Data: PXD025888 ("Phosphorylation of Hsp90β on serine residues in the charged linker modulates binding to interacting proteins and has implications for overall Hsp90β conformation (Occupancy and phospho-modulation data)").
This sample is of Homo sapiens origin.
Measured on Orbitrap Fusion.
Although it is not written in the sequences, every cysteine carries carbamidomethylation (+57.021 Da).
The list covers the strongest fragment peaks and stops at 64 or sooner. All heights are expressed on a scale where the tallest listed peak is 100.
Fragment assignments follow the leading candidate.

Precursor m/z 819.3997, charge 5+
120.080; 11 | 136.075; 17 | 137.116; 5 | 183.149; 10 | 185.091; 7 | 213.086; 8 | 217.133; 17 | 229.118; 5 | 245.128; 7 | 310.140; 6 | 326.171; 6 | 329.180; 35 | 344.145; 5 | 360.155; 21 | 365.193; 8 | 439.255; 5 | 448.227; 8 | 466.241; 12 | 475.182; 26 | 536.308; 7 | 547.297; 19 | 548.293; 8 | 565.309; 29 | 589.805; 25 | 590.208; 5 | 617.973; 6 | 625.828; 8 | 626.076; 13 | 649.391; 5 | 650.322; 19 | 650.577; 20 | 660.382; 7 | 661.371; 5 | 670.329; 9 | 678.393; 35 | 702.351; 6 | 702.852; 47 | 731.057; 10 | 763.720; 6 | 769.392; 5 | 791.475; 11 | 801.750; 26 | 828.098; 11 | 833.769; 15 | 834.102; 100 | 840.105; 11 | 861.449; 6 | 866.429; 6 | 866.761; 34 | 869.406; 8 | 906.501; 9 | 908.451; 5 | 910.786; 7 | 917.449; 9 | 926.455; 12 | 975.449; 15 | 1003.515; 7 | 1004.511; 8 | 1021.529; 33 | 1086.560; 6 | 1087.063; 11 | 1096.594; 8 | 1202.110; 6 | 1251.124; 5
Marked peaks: none
Proposed peptide: no confident match
Observed mass: 4091.962 Da